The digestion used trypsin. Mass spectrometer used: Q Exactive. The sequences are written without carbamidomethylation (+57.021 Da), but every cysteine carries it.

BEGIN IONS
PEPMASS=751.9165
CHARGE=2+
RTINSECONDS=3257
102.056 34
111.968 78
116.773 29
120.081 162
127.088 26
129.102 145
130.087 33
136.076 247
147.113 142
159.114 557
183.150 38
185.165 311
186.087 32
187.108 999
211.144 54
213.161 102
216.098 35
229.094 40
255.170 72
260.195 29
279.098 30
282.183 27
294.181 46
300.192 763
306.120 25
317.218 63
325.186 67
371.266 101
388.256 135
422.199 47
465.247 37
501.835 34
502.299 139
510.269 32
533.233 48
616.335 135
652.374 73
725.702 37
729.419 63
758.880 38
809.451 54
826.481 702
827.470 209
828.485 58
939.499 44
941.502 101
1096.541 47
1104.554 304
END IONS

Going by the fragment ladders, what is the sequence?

Charge 2+ and m/z 751.9165 put the neutral mass of the precursor at 1501.818 Da.

Beginning at water plus a proton (19.018), read the y ions from the C-terminus:
y1 147.113: +128.095 = K
y2 260.195: +113.082 = L/I
y3 317.218: +57.023 = G
y4 388.256: +71.038 = A
y5 502.299: +114.043 = N
y6 616.335: +114.036 = N
y7 729.419: +113.084 = L/I
y8 826.481: +97.062 = P
y9 941.502: +115.021 = D
y10 1104.554: +163.052 = Y
Difference between MH+ and the last y ion: 398.27 = an unassigned stretch

The b series goes from the N-terminus, and its starting value is a proton (1.007):
b2 187.108: +186.101 = tentatively S + V, order unknown
b3 300.192: +113.084 = L/I

Across the two ladders, b 300.192 to the complement of y 1104.554: 99.09 = V

Putting the steps together: <186.101>LVYDPLNNAGLK. This is not a full sequence. Any L could be I.

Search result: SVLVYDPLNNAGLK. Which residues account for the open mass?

- SV: calculated 186.100, observed 186.101
Total: 1501.814 Da calculated, 1501.818 Da from the precursor.

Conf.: 99%
Assigned peaks: 129.10 -> y1-18, 130.09 -> y1-17, 136.08 -> immonium Y, 147.11 -> y1, 159.11 -> a2, 183.15 -> PL-28 internal, 185.17 -> VL-28 internal, 186.09 -> NA internal, 187.11 -> b2, 211.14 -> PL internal, 213.16 -> VL internal, 229.09 -> NN internal, 260.20 -> y2, 279.10 -> YD internal, 282.18 -> b3-18, 300.19 -> b3, 317.22 -> y3, 325.19 -> PLN internal, 388.26 -> y4, 502.30 -> y5, 510.27 -> PLNNA internal, 616.34 -> y6, 729.42 -> y7, 809.45 -> y8-17, 826.48 -> y8, 941.50 -> y9, 1104.55 -> y10